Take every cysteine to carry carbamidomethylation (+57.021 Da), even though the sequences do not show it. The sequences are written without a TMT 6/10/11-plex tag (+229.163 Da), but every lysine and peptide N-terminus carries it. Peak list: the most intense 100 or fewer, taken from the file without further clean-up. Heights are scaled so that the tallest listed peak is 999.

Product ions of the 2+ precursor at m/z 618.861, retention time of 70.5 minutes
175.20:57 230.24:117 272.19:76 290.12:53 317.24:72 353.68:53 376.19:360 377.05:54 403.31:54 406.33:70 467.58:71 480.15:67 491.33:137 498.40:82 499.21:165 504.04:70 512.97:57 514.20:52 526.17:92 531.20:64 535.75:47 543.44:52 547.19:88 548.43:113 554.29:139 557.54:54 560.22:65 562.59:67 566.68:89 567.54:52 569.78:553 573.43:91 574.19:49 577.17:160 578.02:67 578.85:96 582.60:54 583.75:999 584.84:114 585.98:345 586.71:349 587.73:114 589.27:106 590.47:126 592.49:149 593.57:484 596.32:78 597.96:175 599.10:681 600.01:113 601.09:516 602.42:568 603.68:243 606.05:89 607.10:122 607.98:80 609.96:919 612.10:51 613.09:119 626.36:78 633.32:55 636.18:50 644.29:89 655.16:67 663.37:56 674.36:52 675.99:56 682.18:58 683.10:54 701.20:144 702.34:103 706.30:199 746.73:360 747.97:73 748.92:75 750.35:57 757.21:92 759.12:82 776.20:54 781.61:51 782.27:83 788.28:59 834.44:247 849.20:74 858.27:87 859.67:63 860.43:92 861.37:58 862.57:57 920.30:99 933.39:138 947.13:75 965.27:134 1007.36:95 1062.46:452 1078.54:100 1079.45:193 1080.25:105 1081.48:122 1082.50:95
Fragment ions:
y1 +R: 175.20
y3 +VE: 403.31
y4 +Q: 531.20
y5 +I: 644.29
y6 +L: 757.21
y7 +Y: 920.30
b1 +S: 317.24
b2 +Y: 480.15
b4 +LI: 706.30
b5 +Q: 834.44
b6 +V: 933.39
b7 +E: 1062.46
y5-H2O: 626.36
precursor-H2O^2: 609.96
Shortlist: {"SYLIQVER": "99%"}
Elemental formula: C53[13C]4H94N13[15N]O16
Calculated mass: 1235.7077 Da
Protein match: Mitotic spindle assembly checkpoint protein MAD1 (Mad1l1, Q9WTX8)
Observed mass: 1235.707 Da
Order not fixed by the main ion series: none

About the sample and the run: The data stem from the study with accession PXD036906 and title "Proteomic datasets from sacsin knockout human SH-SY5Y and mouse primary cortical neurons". This sample is of Mus musculus origin. Protease: trypsin. Fragmentation | CID. Fragment masses are of low resolution, good to about 0.5 m/z.